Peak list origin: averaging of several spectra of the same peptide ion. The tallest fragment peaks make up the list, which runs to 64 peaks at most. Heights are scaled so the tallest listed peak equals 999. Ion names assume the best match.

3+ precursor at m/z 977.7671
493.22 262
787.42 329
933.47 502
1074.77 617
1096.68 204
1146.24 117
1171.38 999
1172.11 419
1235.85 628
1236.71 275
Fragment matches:
1074.77,y10
1171.38,y22++
1235.85,y23++
1096.68,y21-H2O++
493.22,b4-H3PO4
Proposed peptide: [+42.0106]-S[+79.9663]DHEMYDNIDAGASQTYPVQAGAIKK
ID confidence: very weak
Runners-up: [+42.0106]-SDHEMYDNIDAGAS[+79.9663]QTYPVQAGAIKK [very weak]; [+42.0106]-SDHEMYDNIDAGASQT[+79.9663]YPVQAGAIKK [very weak]
The peaks do not settle the modification site.

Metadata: The biological material was derived from Plasmodium falciparum. The experiment used CID for fragmentation. Fragment m/z values are accurate only to about 0.5.